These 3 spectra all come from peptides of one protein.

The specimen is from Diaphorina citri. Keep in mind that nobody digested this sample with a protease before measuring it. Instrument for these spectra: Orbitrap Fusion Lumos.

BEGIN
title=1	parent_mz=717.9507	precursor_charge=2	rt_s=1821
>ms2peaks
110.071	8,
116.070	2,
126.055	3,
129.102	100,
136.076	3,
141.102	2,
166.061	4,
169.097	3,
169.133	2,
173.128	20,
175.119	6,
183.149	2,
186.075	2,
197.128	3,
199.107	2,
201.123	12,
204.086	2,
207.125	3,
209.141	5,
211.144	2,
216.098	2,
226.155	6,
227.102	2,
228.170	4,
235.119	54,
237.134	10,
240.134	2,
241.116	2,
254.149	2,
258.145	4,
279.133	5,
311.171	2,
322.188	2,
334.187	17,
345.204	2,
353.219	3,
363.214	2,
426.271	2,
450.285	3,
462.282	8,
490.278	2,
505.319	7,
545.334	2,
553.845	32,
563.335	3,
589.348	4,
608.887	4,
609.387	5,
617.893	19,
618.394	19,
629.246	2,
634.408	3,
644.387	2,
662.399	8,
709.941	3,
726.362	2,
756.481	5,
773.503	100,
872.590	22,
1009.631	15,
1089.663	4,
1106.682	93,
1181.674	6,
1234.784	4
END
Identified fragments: 175.119 [y(1) +R], 322.188 [y(2) +F], 450.285 [y(3) +K], 773.503 [y(6) +PLI], 1009.631 [y(8) +HV], 505.319 [y(8)^2], 1106.682 [y(9) +P], 553.845 [y(9)^2], 1234.784 [y(10) +K], 617.893 [y(10)^2], 201.123 [b(2) +TV], 426.271 [b(4) +KP], 563.335 [b(5) +H], 662.399 [b(6) +V], 756.481 [y(6)-NH3], 1089.663 [y(9)-NH3], 545.334 [y(9)-NH3^2], 644.387 [b(6)-H2O], 173.128 [a(2)], 634.408 [a(6)], 169.133 [internal-VP-CO], 183.149 [internal-PL-CO], 197.128 [internal-VP], 207.125 [internal-PH-CO], 209.141 [internal-HV-CO], 211.144 [internal-PL], 226.155 [internal-KP], 228.170 [internal-VK], 235.119 [internal-PH], 237.134 [internal-HV], 334.187 [internal-PHV], 363.214 [internal-KPH], 462.282 [internal-VKPH], 110.071 [immonium H], 618.394 [y(10)^2 isotope]
Plausible peptides:
* TVKPHVPLIKFR - 0.99

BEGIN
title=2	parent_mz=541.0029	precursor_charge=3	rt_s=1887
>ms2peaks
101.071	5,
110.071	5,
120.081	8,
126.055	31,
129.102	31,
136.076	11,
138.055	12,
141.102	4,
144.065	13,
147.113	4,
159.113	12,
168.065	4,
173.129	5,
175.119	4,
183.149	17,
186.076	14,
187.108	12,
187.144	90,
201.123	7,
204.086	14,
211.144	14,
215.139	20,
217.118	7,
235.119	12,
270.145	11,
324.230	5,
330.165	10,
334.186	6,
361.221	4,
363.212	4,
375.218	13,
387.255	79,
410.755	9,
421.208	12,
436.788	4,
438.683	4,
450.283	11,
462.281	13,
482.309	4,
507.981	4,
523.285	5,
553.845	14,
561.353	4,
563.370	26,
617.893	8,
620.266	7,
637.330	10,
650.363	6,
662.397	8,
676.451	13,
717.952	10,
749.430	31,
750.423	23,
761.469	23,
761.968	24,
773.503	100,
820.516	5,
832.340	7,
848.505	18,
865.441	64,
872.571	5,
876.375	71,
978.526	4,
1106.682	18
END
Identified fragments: 175.119 [y(1) +R], 450.283 [y(3) +KF], 563.370 [y(4) +I], 676.451 [y(5) +L], 773.503 [y(6) +P], 387.255 [y(6)^2], 872.571 [y(7) +V], 436.788 [y(7)^2], 1106.682 [y(9) +PH], 553.845 [y(9)^2], 617.893 [y(10)^2 +K], 717.952 [y(12)^2 +TV], 761.469 [y(13)^2 +S], 507.981 [y(13)^3], 187.108 [b(2) +VS], 749.430 [b(7)], 375.218 [b(7)^2], 848.505 [b(8) +V], 270.145 [b(3)-H2O], 159.113 [a(2)], 173.129 [internal-TV-CO], 183.149 [internal-PL-CO], 201.123 [internal-TV], 211.144 [internal-PL], 235.119 [internal-PH], 324.230 [internal-PLI], 334.186 [internal-PHV], 363.212 [internal-KPH], 462.281 [internal-VKPH], 110.071 [immonium H], 120.081 [immonium F], 761.968 [y(13)^2 isotope]
Plausible peptides:
* VSTVKPHVPLIKFR - 0.99

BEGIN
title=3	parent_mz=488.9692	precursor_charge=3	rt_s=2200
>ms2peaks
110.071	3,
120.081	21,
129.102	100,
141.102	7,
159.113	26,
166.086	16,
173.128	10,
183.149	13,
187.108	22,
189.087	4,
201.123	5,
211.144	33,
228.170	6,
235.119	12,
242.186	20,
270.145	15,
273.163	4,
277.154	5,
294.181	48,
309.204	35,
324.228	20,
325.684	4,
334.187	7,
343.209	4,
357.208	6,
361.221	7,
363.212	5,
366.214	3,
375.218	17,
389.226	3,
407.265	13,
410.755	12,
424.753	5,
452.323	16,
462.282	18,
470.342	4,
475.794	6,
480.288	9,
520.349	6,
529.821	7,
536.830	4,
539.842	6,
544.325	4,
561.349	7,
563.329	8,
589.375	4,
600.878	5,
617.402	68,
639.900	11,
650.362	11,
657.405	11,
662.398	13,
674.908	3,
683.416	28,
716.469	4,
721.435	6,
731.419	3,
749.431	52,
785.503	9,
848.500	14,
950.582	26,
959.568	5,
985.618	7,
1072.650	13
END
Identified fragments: 166.086 [y(1) +F], 294.181 [y(2) +K], 407.265 [y(3) +I], 520.349 [y(4) +L], 617.402 [y(5) +P], 309.204 [y(5)^2], 716.469 [y(6) +V], 950.582 [y(8) +PH], 475.794 [y(8)^2], 539.842 [y(9)^2 +K], 589.375 [y(10)^2 +V], 639.900 [y(11)^2 +T], 683.416 [y(12)^2 +S], 187.108 [b(2) +VS], 749.431 [b(7)], 375.218 [b(7)^2], 848.500 [b(8) +V], 424.753 [b(8)^2], 529.821 [b(10)^2 +PL], 277.154 [y(2)-NH3], 674.908 [y(12)-NH3^2], 270.145 [b(3)-H2O], 731.419 [b(7)-H2O], 366.214 [b(7)-H2O^2], 159.113 [a(2)], 721.435 [a(7)], 173.128 [internal-TV-CO], 183.149 [internal-PL-CO], 189.087 [internal-ST], 201.123 [internal-TV], 211.144 [internal-PL], 228.170 [internal-VK], 235.119 [internal-PH], 242.186 [internal-IK], 324.228 [internal-PLI], 334.187 [internal-PHV], 363.212 [internal-KPH], 452.323 [internal-PLIK], 462.282 [internal-VKPH], 544.325 [internal-PHVPL], 657.405 [internal-PHVPLI], 110.071 [immonium H], 120.081 [immonium F]
Plausible peptides:
* VSTVKPHVPLIKF - 0.99

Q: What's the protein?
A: Uncharacterized protein LOC113468189 (LOC113468189, A0A3Q0IWZ0).

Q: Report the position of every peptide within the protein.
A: VSTVKPHVPLIKF (10-22), VSTVKPHVPLIKFR (10-23), TVKPHVPLIKFR (12-23).

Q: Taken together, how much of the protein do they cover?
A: Coverage = 14/79 residues = 18%.